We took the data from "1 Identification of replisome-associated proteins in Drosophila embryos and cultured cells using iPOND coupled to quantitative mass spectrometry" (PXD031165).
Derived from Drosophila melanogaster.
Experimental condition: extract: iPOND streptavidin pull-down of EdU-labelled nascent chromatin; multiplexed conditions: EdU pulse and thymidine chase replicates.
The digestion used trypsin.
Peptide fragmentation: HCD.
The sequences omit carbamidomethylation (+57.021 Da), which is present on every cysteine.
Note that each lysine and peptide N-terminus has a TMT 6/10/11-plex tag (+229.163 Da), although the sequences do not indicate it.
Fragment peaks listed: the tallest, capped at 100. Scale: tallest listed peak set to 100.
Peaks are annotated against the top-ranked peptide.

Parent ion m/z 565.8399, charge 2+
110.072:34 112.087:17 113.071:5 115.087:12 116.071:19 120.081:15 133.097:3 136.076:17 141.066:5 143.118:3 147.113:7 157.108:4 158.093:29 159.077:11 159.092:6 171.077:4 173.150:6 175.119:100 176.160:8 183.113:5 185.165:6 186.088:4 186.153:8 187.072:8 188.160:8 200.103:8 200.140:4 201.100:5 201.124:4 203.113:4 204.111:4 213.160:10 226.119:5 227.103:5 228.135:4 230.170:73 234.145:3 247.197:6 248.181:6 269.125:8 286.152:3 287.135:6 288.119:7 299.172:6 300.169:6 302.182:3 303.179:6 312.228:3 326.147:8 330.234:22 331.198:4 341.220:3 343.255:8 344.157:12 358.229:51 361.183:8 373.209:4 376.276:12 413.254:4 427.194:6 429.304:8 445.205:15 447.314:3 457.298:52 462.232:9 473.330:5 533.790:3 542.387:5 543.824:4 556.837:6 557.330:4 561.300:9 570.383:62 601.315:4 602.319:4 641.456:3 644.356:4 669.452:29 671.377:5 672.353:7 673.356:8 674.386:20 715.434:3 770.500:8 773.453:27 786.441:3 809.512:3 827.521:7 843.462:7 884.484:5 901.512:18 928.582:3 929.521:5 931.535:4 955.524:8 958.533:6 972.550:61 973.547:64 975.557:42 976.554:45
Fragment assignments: 175.119 [y1], 361.183 [y3], 561.300 [y5], 674.386 [y6], 773.453 [y7], 358.229 [b1], 457.298 [b2], 570.383 [b3], 770.500 [b5], 157.108 [y1-H2O], 158.093 [y1-NH3], 344.157 [y3-NH3], 330.234 [a1], 429.304 [a2], 542.387 [a3], 556.837 [p-H2O^2], 557.330 [p-NH3^2], 112.087 [R-NH3 immonium], 230.170 [cleaved tag]
Candidate sequences:
- QVITVDAR: uncertain
- QVIVTDAR: outside chance